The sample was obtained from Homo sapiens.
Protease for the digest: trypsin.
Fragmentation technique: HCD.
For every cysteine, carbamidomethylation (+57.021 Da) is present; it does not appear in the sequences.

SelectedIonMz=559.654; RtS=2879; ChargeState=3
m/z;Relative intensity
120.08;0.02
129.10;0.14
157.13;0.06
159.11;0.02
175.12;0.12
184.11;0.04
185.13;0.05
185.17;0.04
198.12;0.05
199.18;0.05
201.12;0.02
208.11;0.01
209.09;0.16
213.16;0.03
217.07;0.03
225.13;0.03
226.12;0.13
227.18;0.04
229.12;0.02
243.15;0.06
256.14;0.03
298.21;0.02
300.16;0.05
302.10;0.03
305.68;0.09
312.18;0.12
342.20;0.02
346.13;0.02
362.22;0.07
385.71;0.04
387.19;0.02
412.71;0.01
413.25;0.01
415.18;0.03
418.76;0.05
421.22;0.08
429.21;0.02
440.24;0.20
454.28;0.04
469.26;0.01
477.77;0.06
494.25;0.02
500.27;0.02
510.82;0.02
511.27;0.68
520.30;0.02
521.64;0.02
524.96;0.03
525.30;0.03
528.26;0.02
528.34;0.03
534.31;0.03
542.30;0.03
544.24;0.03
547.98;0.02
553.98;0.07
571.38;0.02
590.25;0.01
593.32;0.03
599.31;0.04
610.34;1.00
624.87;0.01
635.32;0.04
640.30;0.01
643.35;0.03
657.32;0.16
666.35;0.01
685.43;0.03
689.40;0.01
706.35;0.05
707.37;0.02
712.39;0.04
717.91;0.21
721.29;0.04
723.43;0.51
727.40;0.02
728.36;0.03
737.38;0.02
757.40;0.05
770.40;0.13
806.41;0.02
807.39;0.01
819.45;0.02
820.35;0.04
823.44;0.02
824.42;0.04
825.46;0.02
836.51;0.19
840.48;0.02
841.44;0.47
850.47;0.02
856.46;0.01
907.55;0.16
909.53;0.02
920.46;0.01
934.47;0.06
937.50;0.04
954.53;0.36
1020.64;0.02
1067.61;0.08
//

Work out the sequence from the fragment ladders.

The neutral mass calculated from the precursor m/z 559.654 and charge 3+ is 1675.940 Da.

y ions read from the C-terminal end; the starting point is water plus a proton (19.018):
y1 175.12: +156.10 = R
y2 312.18: +137.06 = H
y3 440.24: +128.06 = Q
y4 511.27: +71.03 = A
y5 610.34: +99.07 = V
y6 723.43: +113.09 = L/I
y7 836.51: +113.08 = L/I
y8 907.55: +71.04 = A
y9 1020.64: +113.09 = L/I
Step from the last y ion to MH+: 656.31 = a gap, not read here

b ladder as read from the N-terminus, with a proton (1.007) as the base:
b2 243.15: +242.14 = a gap that could be E + L/I, or K + N
b(n) 429.21: +186.06 = a gap that could be W, or A + D, or E + G
b(n) 544.24: +115.03 = D
b(n) 657.32: +113.08 = L/I
b(n) 770.40: +113.08 = L/I
b(n) 841.44: +71.04 = A
b(n) 954.53: +113.09 = L/I
b(n) 1067.61: +113.08 = L/I

Reading, N- to C-terminus: [242.14][186.06]DLLALLVAQHR (unresolved stretches are given as masses). Each L may be isoleucine.

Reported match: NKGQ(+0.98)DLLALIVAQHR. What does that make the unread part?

NK weighs 242.138, for the gap of 242.14.
GQ(+0.98) weighs 186.064, for the gap of 186.06.
Whole peptide: calculated 1675.937 Da, measured 1675.940.

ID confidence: 0.95
What each peak is:
- internal LA-CO, 157.13
- y1, 175.12
- internal LA, 185.13
- internal IV-CO, 185.17
- internal LL-CO, 199.18
- internal DL-CO, 201.12
- internal IV, 213.16
- b2-H2O, 225.13
- b2-NH3, 226.12
- internal LL, 227.18
- internal DL, 229.12
- b2, 243.15
- y4²⁺, 256.14
- internal LLA, 298.21
- internal GQ(+0.98)D, 302.10
- y5²⁺, 305.68
- y2, 312.18
- internal DLL, 342.20
- y6²⁺, 362.22
- b7²⁺, 385.71
- b8-NH3²⁺, 412.71
- internal GQ(+0.98)DL, 415.18
- y7²⁺, 418.76
- b8²⁺, 421.22
- b4, 429.21
- y3, 440.24
- y8²⁺, 454.28
- b9-NH3²⁺, 469.26
- b9²⁺, 477.77
- y4-NH3, 494.25
- y9²⁺, 510.82
- y4, 511.27
- y14³⁺, 521.64
- b10-H2O²⁺, 525.30
- b10²⁺, 534.31
- b5, 544.24
- p-NH3³⁺, 553.98
- y5-NH3, 593.32
- y5, 610.34
- y11²⁺, 624.87
- b6-NH3, 640.30
- b6, 657.32
- y12²⁺, 689.40
- y13²⁺, 717.91
- y6, 723.43
- b7, 770.40
- b8-NH3, 824.42
- y7, 836.51
- b8, 841.44
- y8, 907.55
- b9-NH3, 937.50
- b9, 954.53
- y9, 1020.64
- b10, 1067.61